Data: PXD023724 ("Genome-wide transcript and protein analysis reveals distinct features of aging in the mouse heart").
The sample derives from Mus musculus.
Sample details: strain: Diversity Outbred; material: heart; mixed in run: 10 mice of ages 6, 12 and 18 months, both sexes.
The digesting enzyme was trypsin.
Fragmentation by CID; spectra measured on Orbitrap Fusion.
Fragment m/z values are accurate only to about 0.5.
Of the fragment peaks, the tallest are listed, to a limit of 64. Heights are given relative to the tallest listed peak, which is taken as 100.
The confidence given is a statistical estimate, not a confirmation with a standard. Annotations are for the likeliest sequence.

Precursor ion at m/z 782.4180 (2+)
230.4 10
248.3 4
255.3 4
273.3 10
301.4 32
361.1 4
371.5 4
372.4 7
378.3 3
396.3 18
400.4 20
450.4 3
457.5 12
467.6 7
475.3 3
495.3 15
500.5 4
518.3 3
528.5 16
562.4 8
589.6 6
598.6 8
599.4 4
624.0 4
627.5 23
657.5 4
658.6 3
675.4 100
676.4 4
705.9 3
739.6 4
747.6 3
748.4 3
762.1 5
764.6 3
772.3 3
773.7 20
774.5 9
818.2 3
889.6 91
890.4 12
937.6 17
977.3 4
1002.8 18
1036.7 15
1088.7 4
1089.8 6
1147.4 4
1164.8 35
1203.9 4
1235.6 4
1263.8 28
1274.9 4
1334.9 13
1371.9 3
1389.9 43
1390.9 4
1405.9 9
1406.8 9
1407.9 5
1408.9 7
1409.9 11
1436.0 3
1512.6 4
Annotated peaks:
y2-NH3 or a1 273.3
b1 301.4
a2 372.4
b2 400.4
b3 457.5
y4 475.3
a4 500.5
b4 528.5
y5 562.4
b5 627.5
y6-H2O 657.5
y6 675.4
y6 isotope 676.4
precursor-H2O++ 773.7
b7 889.6
y8 937.6
b8 1002.8
y9 1036.7
y11 1164.8
b10 1203.9
y12 1263.8
b11 1274.9
b12-H2O 1371.9
b12 1389.9
b12 isotope 1390.9
Assignment: [TMT6plex]-AVGAVFDISNADR 99%
Modified residues: a TMT 6/10/11-plex tag on the N-terminus
Elemental formula: C65[13C]4H111N18[15N]O22
Theoretical neutral mass: 1562.8256 Da
Error: -2.6 ppm
Bond coverage: 11 of 12
Source protein: Creatine kinase M-type (Ckm, P07310)
Taxon: Mus musculus
Neutral mass: 1562.821 Da